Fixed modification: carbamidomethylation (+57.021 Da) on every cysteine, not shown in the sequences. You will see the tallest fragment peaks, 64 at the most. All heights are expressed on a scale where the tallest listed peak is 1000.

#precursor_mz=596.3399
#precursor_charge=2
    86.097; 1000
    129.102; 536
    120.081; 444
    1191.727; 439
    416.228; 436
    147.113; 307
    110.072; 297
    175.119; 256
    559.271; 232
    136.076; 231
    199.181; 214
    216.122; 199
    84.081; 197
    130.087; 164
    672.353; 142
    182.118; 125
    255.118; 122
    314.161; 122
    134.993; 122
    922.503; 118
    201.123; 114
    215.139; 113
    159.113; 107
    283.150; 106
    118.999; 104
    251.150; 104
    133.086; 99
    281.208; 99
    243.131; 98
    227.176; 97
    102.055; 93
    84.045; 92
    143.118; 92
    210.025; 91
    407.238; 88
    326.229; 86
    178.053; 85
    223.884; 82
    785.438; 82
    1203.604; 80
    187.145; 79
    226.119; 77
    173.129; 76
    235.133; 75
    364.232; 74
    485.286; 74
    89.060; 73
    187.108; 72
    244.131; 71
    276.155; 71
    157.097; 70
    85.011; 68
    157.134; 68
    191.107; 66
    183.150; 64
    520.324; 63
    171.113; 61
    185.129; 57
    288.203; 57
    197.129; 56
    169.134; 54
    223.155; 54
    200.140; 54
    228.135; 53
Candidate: [Carbamyl]-LLHILPGEEK, likely
Observed mass: 1190.665 Da
Ion assignments:
86.097,Imm-L/I
129.102,a(1)
147.113,y(1)
110.072,Imm-H
559.271,y(5)
84.081,Imm-K-NH3
130.087,y(1)-NH3
672.353,y(6)
922.503,y(8)
102.055,Imm-E
84.045,Imm-E-H2O
407.238,b(3)
785.438,y(7)
364.232,int(LHI)
276.155,y(2)
157.097,b(1)
520.324,b(4)

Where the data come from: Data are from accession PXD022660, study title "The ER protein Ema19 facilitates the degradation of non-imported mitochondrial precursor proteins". Organisms in this study: Chlamydomonas reinhardtii and Saccharomyces cerevisiae. Sample details: material: cell lysate; medium: full medium with 2% glucose; extract: GFP-Trap co-immunoprecipitation, on-bead tryptic digest. Digestion enzyme: trypsin. The mass spectrometer used for acquisition was Q Exactive HF. Note that fragments of known charge are reported as if singly charged.